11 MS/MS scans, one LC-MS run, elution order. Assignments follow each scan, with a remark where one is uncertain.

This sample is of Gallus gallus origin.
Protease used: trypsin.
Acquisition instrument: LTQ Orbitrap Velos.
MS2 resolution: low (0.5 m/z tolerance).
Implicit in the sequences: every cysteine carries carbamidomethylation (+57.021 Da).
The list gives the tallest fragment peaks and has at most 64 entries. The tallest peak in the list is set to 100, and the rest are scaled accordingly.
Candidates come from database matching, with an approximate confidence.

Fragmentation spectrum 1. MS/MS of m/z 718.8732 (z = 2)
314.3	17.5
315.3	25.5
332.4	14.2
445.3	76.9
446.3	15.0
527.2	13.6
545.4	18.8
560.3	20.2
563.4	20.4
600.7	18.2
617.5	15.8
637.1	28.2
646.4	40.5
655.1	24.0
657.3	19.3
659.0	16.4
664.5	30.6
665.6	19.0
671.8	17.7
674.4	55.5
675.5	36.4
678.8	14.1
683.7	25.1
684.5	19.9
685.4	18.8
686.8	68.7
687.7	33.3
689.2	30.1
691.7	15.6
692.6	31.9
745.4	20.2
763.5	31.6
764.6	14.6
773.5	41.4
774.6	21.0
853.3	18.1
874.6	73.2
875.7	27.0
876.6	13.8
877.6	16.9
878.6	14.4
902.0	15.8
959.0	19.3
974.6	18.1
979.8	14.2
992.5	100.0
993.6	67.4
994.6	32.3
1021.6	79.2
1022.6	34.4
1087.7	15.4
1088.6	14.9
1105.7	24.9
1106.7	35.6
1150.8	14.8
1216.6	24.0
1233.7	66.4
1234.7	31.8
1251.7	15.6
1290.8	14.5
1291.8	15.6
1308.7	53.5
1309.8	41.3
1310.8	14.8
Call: KGTEFTVNDLQGK
Reliability: 0.99
Error: +0.8 ppm | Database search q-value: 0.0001
Interpreted peaks: y3-H2O 314.3, y3-NH3 315.3, y3 332.4, y4 445.3, y4 iso1 446.3, b5-H2O 545.4, y5 560.3, b5 563.4, b11 2+ or y11-H2O 2+ 617.5, y12 2+ 655.1, b6 664.5, y6 674.4, b7-H2O 745.4, b7 763.5, b7 iso1 764.6, y7 773.5, y7 iso1 774.6, y8 874.6, y8 iso1 875.7, b8 877.6, b9-H2O 974.6, b9 992.5, b9 iso1 993.6, y9 1021.6, y9 iso1 1022.6, b10 1105.7, b11-NH3 1216.6, b11 1233.7, b11 iso1 1234.7, y11 1251.7, b12 1290.8, y12 1308.7, y12 iso1 1309.8

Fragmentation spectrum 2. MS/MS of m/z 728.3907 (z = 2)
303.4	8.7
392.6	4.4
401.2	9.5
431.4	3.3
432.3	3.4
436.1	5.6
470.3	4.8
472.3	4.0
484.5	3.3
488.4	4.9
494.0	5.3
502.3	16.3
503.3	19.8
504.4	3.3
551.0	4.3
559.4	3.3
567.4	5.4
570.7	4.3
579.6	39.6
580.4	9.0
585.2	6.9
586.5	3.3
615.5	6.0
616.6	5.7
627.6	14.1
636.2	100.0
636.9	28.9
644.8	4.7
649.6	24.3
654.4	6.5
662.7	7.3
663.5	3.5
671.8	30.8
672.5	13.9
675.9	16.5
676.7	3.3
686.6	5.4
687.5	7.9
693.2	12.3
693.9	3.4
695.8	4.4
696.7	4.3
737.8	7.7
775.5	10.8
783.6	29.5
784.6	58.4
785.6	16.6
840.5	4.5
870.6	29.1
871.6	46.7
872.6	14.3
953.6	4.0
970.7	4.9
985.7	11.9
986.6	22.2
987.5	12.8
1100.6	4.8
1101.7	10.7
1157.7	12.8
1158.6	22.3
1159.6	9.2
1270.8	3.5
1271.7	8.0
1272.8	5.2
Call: AGEDPLSVLAAGTVR
Reliability: 0.45
Interpreted peaks: y4 432.3, b5 470.3, y10 2+ 494.0, y5 503.3, y5 iso1 504.4, y7 687.5, y14 2+ 693.2, b10 953.6, y10 986.6, y10 iso1 987.5

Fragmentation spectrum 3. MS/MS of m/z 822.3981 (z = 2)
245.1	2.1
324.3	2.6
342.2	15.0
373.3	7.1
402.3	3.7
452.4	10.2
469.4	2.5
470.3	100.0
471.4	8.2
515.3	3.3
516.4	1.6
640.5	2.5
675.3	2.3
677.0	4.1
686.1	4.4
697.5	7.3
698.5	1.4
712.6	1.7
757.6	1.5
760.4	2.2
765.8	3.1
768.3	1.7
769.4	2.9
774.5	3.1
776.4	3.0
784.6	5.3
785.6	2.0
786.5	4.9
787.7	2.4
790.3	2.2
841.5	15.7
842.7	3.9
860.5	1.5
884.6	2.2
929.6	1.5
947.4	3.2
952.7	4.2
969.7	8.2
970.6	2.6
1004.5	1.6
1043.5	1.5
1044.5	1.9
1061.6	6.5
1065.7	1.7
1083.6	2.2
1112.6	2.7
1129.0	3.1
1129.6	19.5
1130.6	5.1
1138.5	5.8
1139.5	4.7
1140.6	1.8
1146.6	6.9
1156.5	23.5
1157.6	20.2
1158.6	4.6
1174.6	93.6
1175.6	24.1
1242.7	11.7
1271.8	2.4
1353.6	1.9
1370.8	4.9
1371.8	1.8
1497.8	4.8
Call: LCQLCQGSGGIPPEK
Reliability: 0.99
Error: +0.6 ppm | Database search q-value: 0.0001
Interpreted peaks: y3 373.3, b3 402.3, y4-H2O 452.4, y4 470.3, y4 iso1 471.4, b4 515.3, y6 640.5, b5 675.3, y13 2+ 686.1, y7 697.5, y7 iso1 698.5, y8 784.6, y8 iso1 785.6, b6-NH3 786.5, b6-NH3 iso1 787.7, y9 841.5, y9 iso1 842.7, b7 860.5, b8 947.4, y10 969.7, y10 iso1 970.6, b9 1004.5, b10-H2O 1043.5, b10-NH3 1044.5, b10 1061.6, y11-NH3 1112.6, y11 1129.6, y11 iso1 1130.6, a11 1146.6, b11-H2O 1156.5, b11 1174.6, b11 iso1 1175.6, y12 1242.7, b12 1271.8, y13 1370.8, y13 iso1 1371.8, b14 1497.8

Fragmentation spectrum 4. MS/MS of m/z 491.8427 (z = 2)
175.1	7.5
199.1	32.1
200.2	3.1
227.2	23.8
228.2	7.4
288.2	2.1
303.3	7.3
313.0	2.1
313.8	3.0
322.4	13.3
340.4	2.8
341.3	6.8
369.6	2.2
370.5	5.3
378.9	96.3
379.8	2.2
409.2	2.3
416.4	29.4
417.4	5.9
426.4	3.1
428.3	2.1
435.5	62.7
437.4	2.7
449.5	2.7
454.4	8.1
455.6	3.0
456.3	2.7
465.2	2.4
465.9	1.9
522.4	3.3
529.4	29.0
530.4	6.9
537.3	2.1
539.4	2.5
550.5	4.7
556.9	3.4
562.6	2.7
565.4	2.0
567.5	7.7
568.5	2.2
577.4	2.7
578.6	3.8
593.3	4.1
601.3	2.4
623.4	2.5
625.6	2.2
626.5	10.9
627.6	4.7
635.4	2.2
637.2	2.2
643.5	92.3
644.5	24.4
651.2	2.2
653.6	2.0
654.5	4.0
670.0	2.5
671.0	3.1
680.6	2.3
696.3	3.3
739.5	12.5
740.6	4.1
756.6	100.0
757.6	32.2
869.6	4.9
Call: LLINLIKR
Reliability: 0.99
Error: +1.0 ppm | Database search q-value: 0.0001 | Taxon: Gallus gallus
Interpreted peaks: y1 175.1, a2 199.1, b2 227.2, y2 303.3, b3-H2O or y5 2+ 322.4, b3 340.4, y6 2+ 378.9, y3 416.4, y3 iso1 417.4, y7 2+ 435.5, b4-NH3 437.4, b4 454.4, y4 529.4, y4 iso1 530.4, b5-NH3 550.5, b5 567.5, b5 iso1 568.5, y5-NH3 626.5, y5-NH3 iso1 627.6, y5 643.5, y5 iso1 644.5, b6 680.6, y6-NH3 739.5, y6-NH3 iso1 740.6, y6 756.6, y6 iso1 757.6, y7 869.6

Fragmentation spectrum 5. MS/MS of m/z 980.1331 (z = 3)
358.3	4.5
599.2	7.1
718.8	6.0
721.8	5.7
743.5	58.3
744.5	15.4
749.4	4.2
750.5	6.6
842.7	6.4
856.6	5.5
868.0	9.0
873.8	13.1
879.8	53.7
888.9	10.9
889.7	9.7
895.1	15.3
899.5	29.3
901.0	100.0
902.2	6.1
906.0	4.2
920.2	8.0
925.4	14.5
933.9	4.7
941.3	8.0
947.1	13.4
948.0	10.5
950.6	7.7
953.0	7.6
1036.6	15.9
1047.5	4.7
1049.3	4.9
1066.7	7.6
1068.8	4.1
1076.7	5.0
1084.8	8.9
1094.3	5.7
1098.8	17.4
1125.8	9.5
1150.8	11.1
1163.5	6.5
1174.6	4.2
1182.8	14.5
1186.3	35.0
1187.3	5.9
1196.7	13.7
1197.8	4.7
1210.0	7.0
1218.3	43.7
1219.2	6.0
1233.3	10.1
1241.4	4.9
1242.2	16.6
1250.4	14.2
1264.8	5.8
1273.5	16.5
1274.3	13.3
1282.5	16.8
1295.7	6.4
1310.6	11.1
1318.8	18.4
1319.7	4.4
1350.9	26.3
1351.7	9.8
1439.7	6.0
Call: THHQANNFNVFEGM[Oxidation]VCHGVPVATISR
Reliability: 0.99
Error: +0.4 ppm | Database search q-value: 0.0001 | Taxon: Gallus gallus
Interpreted peaks: y7 743.5, y7 iso1 744.5, y14 2+ 750.5, y8 842.7, y16-H2O 2+ 879.8, y16 2+ 888.9, y9 899.5, y24 3+ 901.0, b8 950.6, y10 1036.6, b9-NH3 1047.5, y19 2+ 1068.8, b19 2+ 1098.8, y20 2+ 1125.8, b10 1163.5, y21 2+ 1182.8, y11 1196.7, y11 iso1 1197.8, y22 2+ 1218.3, y23 2+ or b23 2+ 1282.5, y12 1295.7, b11 1310.6, y24 2+ 1350.9, b12 1439.7

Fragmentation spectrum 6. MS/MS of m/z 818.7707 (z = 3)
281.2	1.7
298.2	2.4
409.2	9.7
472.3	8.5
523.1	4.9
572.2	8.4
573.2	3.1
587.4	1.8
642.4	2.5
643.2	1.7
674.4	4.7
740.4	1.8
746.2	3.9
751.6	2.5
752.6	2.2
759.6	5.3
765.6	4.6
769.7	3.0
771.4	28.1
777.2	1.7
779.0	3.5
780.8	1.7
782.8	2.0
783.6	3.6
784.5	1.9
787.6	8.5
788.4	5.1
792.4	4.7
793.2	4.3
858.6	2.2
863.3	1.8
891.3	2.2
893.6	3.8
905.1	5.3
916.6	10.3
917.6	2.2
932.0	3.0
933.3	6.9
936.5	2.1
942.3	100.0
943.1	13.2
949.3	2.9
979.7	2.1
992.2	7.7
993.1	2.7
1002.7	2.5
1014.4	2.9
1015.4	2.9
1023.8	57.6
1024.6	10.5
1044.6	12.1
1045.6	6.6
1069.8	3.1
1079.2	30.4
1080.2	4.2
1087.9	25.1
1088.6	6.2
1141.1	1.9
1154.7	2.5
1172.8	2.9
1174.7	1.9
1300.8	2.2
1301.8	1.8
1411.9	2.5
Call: [Acetyl]-THQYPALTAEQKKELSDIALR
Reliability: 0.99
Error: -0.5 ppm | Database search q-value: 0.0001 | Taxon: Gallus gallus
Interpreted peaks: b2 281.2, b3 409.2, y4 472.3, b4 572.2, b4 iso1 573.2, y5 587.4, y6 674.4, b6 740.4, y20 3+ 771.4, y7 787.6, y7 iso1 788.4, y16 2+ 893.6, y8 916.6, y8 iso1 917.6, b8-H2O 936.5, y17 2+ 942.3, b17 2+ 992.2, y18 2+ 1023.8, y9 1044.6, y9 iso1 1045.6, y19 2+ 1087.9, y10 1172.8, y11 1300.8, y11 iso1 1301.8, y12-H2O 1411.9

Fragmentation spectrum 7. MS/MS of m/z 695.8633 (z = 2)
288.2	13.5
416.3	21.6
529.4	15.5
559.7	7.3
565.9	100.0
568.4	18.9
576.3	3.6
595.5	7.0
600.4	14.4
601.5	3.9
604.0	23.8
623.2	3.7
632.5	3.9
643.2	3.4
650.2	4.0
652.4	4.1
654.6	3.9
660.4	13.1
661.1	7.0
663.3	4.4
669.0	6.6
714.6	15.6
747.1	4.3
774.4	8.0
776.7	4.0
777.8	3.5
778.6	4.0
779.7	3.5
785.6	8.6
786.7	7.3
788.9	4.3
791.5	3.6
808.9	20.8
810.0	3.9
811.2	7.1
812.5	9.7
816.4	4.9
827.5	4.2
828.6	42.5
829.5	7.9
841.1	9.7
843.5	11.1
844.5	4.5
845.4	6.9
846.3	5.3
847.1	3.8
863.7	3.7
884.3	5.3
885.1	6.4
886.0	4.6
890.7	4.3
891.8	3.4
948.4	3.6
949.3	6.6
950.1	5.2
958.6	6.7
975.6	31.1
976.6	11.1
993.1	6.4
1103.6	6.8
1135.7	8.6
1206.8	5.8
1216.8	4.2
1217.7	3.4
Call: ALACFNNALQLR
Reliability: 0.99
Error: -4.8 ppm | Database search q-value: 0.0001 | Taxon: Gallus gallus
Interpreted peaks: y2 288.2, y3 or b4 416.3, y4 529.4, y9 2+ 568.4, y5 600.4, y5 iso1 601.5, y10 2+ 604.0, y11 2+ or b6-NH3 660.4, y6 714.6, b7-NH3 774.4, b7 791.5, y7 828.6, y7 iso1 829.5, b8-NH3 845.4, y8 975.6, y8 iso1 976.6, b10 1103.6, y9 1135.7, y10 1206.8, b11 1216.8, b11 iso1 1217.7

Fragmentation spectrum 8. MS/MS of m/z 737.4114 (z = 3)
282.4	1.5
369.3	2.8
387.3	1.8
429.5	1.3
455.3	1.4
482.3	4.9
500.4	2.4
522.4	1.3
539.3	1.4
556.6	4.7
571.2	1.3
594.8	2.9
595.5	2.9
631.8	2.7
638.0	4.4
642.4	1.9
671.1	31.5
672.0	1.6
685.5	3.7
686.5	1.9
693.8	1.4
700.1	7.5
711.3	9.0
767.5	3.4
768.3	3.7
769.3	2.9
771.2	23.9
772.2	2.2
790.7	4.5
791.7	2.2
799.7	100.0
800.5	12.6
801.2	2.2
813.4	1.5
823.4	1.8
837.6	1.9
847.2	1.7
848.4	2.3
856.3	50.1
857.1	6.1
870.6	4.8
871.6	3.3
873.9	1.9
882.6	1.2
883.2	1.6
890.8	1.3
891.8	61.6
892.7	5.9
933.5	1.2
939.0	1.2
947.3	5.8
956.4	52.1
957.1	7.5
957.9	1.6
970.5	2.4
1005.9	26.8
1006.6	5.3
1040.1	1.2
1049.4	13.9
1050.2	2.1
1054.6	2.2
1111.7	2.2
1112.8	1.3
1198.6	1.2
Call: LSVEALGSLGGDLKGKYYALR
Reliability: 0.99
Error: +0.8 ppm | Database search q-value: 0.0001 | Taxon: Gallus gallus
Interpreted peaks: b5-H2O 482.3, b5 500.4, y9 2+ 556.6, b6-H2O 595.5, y18 3+ 638.0, y12 2+ or b14 2+ 671.1, y5 685.5, y5 iso1 686.5, y14 2+ 771.2, y15 2+ 799.7, y16 2+ 856.3, y17 2+ 891.8, y18 2+ 956.4, y19 2+ 1005.9, y20 2+ 1049.4, y9 1111.7, y9 iso1 1112.8

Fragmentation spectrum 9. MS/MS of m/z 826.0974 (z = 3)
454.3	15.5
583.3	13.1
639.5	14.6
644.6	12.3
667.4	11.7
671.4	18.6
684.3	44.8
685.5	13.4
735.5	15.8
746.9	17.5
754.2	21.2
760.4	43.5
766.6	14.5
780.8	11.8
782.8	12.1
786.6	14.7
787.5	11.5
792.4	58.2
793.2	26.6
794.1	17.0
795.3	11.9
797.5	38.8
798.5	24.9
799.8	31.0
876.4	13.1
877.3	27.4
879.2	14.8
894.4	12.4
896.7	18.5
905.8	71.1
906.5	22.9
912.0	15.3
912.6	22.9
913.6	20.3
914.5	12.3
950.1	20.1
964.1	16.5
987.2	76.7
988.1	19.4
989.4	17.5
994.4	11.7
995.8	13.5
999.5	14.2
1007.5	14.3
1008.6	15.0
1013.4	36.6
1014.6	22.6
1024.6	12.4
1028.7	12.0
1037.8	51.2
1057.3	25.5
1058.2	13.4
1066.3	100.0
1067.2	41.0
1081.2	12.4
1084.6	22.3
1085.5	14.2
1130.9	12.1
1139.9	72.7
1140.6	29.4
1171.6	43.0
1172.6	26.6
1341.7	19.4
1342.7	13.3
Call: TPFGTYGGLLKGLSATDLTEHAAR
Reliability: 0.99
Error: -2.2 ppm | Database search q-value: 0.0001
Interpreted peaks: y4 454.3, y5 583.3, b13-H2O 2+ 644.6, b6 667.4, y13 2+ 671.4, y6 684.3, y6 iso1 685.5, y14 2+ 735.5, y22 3+ 760.4, y15 2+ or y23 3+ 792.4, y7 797.5, y7 iso1 798.5, y17 2+ 877.3, b9 894.4, y18 2+ 905.8, y19 2+ 987.2, b10 1007.5, y9 1013.4, y9 iso1 1014.6, y20 2+ 1037.8, y21 2+ 1066.3, y10 1084.6, y10 iso1 1085.5, y22 2+ 1139.9, y11 1171.6, y11 iso1 1172.6, y13 1341.7, y13 iso1 1342.7

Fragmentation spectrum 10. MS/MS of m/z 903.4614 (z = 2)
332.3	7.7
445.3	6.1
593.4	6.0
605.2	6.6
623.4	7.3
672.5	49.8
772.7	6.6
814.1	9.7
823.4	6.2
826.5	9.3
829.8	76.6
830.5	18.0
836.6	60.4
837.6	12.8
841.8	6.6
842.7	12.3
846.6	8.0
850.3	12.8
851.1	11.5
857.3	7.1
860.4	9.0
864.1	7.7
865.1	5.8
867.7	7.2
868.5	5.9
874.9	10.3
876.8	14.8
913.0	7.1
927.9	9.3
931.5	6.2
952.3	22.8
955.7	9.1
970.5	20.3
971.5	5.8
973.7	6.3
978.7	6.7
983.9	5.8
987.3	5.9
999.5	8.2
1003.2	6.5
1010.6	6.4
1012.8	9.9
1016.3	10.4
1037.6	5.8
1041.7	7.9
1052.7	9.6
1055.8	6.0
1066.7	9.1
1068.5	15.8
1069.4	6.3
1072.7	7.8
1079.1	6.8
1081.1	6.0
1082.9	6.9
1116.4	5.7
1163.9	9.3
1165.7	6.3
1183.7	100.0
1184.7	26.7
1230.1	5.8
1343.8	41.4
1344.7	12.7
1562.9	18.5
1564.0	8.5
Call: DFSICPSYPPVVTVPK
Reliability: 0.90
Error: +0.7 ppm | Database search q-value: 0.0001
Interpreted peaks: b3-H2O 332.3, b4-H2O 445.3, b5-H2O 605.2, b5 623.4, y12 2+ 672.5, y14 2+ 772.7, y8 836.6, y8 iso1 837.6, b8 970.5, b8 iso1 971.5, y11-H2O 1165.7, y11 1183.7, y11 iso1 1184.7, y12 1343.8, b14 1562.9, b14 iso1 1564.0

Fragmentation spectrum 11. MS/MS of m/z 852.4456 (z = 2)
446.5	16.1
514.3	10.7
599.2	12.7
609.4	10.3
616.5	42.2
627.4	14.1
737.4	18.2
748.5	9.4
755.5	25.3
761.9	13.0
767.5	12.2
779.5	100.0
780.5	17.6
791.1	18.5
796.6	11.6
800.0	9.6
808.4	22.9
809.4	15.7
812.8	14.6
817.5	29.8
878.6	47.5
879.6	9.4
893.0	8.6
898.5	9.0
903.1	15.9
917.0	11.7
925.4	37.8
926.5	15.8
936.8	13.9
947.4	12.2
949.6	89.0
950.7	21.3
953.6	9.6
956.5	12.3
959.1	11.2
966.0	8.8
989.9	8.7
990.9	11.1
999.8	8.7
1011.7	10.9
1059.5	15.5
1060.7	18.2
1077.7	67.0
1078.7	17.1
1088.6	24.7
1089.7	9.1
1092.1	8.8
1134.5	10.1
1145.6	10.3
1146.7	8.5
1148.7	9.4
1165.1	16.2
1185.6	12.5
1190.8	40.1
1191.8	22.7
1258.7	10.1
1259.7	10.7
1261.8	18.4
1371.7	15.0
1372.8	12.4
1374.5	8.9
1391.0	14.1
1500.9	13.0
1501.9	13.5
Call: SPEEALQAVYGLIEGK
Reliability: 0.99
Error: -0.7 ppm | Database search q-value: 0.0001 | Taxon: Gallus gallus
Interpreted peaks: y4 446.5, b5 514.3, b6-H2O 609.4, y6 616.5, b6 627.4, b7-H2O 737.4, b7 755.5, y7 779.5, y7 iso1 780.5, y8 878.6, y8 iso1 879.6, b9 925.4, b9 iso1 926.5, y9 949.6, y9 iso1 950.7, y10-NH3 or a10 1060.7, y10 1077.7, y10 iso1 1078.7, b10 1088.6, b10 iso1 1089.7, b11 1145.6, b11 iso1 1146.7, y11 1190.8, y11 iso1 1191.8, b12 1258.7, y12 1261.8, b13 1371.7, y13 1391.0, b14 1500.9, y14-H2O 1501.9